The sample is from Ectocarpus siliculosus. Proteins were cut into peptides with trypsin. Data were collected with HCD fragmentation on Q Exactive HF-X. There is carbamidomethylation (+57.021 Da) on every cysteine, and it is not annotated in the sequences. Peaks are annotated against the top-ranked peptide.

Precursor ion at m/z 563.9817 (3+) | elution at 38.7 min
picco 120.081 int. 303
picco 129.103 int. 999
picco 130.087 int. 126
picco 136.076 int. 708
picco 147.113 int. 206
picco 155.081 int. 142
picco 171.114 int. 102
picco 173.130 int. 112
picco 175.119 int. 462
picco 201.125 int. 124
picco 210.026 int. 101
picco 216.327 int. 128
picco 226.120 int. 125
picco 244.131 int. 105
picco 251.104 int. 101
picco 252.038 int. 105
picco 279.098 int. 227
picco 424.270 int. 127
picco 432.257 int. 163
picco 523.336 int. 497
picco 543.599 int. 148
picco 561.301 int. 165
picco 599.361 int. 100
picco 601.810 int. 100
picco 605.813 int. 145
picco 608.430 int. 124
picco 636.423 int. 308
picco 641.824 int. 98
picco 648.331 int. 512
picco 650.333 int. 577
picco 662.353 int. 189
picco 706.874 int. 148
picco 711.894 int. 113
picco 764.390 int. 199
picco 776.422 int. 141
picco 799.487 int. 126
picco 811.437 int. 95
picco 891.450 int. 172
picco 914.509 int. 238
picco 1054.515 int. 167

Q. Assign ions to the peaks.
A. 175.12 -> y1+ +R; 432.26 -> y4+ +GIS; 561.30 -> y5+ +E; 648.33 -> y6+ +S; 776.42 -> y7+ +K; 891.45 -> y8+ +D; 1054.52 -> y9+ +Y; 424.27 -> b4+; 523.34 -> b5+ +V; 636.42 -> b6+ +I; 799.49 -> b7+ +Y; 914.51 -> b8+ +D; 155.08 -> internal-GP; 171.11 -> internal-GI; 173.13 -> internal-IS-CO; 201.13 -> internal-IS; 244.13 -> internal-DK; 251.10 -> internal-YD-CO; 279.10 -> internal-YD; 136.08 -> imm(Y)

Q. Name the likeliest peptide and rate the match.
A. RGPLVIYDKSEGISR 0.99

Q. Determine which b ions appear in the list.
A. b4, b5, b6, b7 and b8.

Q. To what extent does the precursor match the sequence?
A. A theoretical m/z of 563.9809 puts the error at +1.4 ppm.